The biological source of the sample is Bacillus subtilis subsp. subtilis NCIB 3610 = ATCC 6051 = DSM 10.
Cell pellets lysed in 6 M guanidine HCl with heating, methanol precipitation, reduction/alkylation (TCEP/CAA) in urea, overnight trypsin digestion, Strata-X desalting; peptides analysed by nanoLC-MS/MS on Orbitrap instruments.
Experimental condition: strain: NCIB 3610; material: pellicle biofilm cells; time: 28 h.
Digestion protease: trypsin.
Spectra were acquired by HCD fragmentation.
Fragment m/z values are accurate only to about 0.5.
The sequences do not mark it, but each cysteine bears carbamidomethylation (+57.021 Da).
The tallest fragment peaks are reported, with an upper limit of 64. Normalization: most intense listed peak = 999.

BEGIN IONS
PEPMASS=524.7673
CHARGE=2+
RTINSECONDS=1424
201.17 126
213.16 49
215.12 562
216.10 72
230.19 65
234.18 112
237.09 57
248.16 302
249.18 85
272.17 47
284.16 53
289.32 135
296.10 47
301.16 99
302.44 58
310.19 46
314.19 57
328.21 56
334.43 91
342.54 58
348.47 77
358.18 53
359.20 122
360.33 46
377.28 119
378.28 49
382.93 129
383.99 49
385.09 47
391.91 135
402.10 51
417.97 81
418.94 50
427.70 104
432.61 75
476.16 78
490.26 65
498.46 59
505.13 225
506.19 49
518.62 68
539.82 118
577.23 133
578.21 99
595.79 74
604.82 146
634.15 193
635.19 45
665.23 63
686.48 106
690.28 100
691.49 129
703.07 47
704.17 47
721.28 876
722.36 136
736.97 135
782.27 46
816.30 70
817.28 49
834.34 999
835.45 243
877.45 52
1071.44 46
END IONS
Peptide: TLLSESENR (confidence 0.99)
Modified residues: none | Chemical formula: C42H73N13O18 | Monoisotopic mass: 1047.5197 Da | Explained intensity: 48% | Cleavages seen: 5 of 8 | From protein: Phage integrase (zpaO, S5DPV4) | Position in protein: 8-16
Fragment matches: 289.32 = y2, 505.13 = y4, 634.15 = y5, 721.28 = y6, 834.34 = y7, 215.12 = b2, 328.21 = b3, 272.17 = y2-NH3, 816.30 = y7-H2O, 310.19 = b3-H2O, 417.97 = y7(2+) or y3, 506.19 = y4+i, 635.19 = y5+i, 722.36 = y6+i, 835.45 = y7+i